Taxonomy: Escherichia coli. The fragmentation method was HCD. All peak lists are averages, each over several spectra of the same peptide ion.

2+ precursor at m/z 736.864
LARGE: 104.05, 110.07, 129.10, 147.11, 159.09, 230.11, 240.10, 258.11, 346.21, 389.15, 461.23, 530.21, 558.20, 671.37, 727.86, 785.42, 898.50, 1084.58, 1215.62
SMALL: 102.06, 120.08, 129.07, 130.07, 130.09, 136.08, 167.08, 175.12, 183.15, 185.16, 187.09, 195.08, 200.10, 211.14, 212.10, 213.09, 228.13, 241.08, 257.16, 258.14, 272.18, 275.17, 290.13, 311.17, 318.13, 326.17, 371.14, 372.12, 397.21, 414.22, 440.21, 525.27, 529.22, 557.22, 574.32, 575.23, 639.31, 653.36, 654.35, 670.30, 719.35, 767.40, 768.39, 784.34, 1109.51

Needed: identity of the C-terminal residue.
K (lysine).

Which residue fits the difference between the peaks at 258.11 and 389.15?
Delta = 131.04; match: methionine (M) (residue mass 131.04).

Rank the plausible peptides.
- QEMWINPLDAQK 0.99

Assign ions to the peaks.
147.11: y_1
275.17: y_2
346.21: y_3
461.23: y_4
574.32: y_5
671.37: y_6
785.42: y_7
898.50: y_8
1084.58: y_9
1215.62: y_10
258.11: b_2
389.15: b_3
575.23: b_4
129.10: y_1-H2O
130.09: y_1-NH3
257.16: y_2-H2O
258.14: y_2-NH3
653.36: y_6-H2O
654.35: y_6-NH3
767.40: y_7-H2O
768.39: y_7-NH3
240.10: b_2-H2O
241.08: b_2-NH3
371.14: b_3-H2O
372.12: b_3-NH3
557.22: b_4-H2O
558.20: b_4-NH3
670.30: b_5-H2O
784.34: b_6-H2O
1109.51: b_9-H2O
230.11: a_2
727.86: precursor-H2O(2+)
183.15: PL-CO internal
200.10: AQ internal
211.14: PL internal
212.10: NP internal
228.13: IN internal
290.13: MW-CO internal
318.13: MW internal
326.17: PLD internal
397.21: PLDA internal
414.22: WIN internal
440.21: NPLD internal
525.27: PLDAQ internal
102.06: immonium E
104.05: immonium M
159.09: immonium W

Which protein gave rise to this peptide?
Dimethyl sulfoxide reductase DmsA (dmsA, P18775), residues 722 to 733.

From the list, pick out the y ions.
y1, y2, y3, y4, y5, y6, y7, y8, y9 and y10.